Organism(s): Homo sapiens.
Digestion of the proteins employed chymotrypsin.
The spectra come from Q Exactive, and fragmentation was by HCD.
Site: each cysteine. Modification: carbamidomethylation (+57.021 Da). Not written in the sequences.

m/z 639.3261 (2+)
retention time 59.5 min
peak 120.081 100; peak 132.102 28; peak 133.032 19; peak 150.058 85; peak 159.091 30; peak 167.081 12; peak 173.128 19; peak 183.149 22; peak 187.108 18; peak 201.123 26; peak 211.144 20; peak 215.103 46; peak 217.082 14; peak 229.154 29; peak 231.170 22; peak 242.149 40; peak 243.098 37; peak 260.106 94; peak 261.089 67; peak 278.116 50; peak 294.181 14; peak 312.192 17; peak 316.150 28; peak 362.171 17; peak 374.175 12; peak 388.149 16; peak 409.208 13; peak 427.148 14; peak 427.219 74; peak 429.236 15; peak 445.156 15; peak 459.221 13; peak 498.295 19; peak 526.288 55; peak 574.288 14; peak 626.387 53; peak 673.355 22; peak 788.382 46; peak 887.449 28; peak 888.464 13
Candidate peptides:
#1 VDFPITDVLQM: confident, 99%
Mods: none; Molecular formula: C58H92N12O18S; Error: +0.3 ppm; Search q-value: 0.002; Protein match: Activating signal cointegrator 1 complex subunit 3 (ASCC3, Q8N3C0); Protein's organism: Homo sapiens; Precursor neutral mass: 1276.638 Da; Order taken from the database: V1-D2, I5-T6
Labelled peaks: 120.08 -> immonium F, 150.06 -> y1, 187.11 -> a2, 215.10 -> b2, 260.11 -> y2-H2O, 261.09 -> y2-NH3, 278.12 -> y2, 294.18 -> int. PIT-H2O, 312.19 -> int. PIT, 316.15 -> int. TDV, 362.17 -> b3, 374.18 -> y3-NH3, 427.22 -> int. PITD, 429.24 -> int. ITDV, 459.22 -> b4, 526.29 -> int. PITDV, 673.36 -> b6, 788.38 -> b7, 887.45 -> b8